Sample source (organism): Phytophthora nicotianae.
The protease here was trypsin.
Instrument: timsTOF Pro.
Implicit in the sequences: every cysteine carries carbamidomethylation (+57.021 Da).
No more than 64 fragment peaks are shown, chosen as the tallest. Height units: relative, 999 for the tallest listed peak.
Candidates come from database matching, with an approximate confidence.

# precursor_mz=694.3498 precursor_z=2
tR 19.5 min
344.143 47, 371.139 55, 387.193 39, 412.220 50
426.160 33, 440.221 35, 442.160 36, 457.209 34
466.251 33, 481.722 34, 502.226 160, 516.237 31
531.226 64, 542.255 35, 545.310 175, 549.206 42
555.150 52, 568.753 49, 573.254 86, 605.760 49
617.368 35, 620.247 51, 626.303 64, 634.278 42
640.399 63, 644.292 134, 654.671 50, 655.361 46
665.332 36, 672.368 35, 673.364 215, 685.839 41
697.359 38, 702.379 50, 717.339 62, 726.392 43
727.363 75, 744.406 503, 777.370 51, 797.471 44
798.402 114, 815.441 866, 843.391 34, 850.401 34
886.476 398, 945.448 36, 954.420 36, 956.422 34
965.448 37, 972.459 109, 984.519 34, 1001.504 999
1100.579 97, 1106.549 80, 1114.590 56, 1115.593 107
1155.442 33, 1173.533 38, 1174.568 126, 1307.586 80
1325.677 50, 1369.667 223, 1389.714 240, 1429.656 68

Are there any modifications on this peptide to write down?
Negative.

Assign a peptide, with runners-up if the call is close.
{"SADIDAAAQEIQR": "very high"}

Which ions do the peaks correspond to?
- y4, 545.310
- y5, 673.364
- y6, 744.406
- y7, 815.441
- y8, 886.476
- y9, 1001.504
- y10, 1114.590
- b4, 387.193
- b6, 573.254
- b7, 644.292
- b9, 843.391
- y5-H2O, 655.361
- y6-H2O, 726.392
- y7-NH3, 798.402
- b10-H2O, 954.420
- parent-NH3++, 685.839

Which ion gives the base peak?
The peak at m/z 1001.504 is assigned to y9, which represents the last 9 residues (DAAAQEIQR), charge 1+.

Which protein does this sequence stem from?
Annexin (Annexin) Family (AM588_10000439, A0A0W8CFB9), residues 7 to 19 (other genes whose proteins hold it: 4).

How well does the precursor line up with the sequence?
The calculated value is m/z 694.3442, and the resulting error is +8.0 ppm.

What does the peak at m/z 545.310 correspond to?
m/z 545.310 represents y4, namely the last 4 residues (EIQR), charge 1+.